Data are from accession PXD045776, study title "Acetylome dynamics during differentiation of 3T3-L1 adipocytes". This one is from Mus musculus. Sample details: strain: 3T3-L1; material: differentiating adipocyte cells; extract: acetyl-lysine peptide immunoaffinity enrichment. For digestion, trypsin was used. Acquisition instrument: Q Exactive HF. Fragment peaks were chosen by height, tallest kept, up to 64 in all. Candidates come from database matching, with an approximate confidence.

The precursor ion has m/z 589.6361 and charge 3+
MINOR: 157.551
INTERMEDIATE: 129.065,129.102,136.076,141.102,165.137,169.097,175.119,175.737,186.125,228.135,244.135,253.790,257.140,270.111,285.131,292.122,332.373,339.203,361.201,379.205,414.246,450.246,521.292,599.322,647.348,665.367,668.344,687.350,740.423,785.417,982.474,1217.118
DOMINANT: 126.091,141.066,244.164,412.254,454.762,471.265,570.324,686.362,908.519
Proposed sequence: GK(+56.03)HAAFQADVSQGPAAR
Reliability: 85%
Lower-ranked matches: another sequence or form (15%)
Chemical formula: C76H119N25O24
Precursor mass error: +0.3 ppm
Intensity explained: 27%
Bonds covered: 10 of 16
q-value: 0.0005
Source protein: (3R)-3-hydroxyacyl-CoA dehydrogenase (Hsd17b8, P50171)
Protein positions: 65-81
Organism: Mus musculus
Measured neutral mass: 1765.886 Da
Order not shown by the fragments: G1-H3, Q7-D9, P14-A16
Ions assigned:
  175.119 y1+
  361.201 b3-H2O+
  379.205 b3+
  414.246 y4+
  450.246 b4+
  471.265 y5+
  521.292 b5+
  599.322 y6+
  668.344 b6+
  686.362 y7+
  785.417 y8+
  982.474 b9+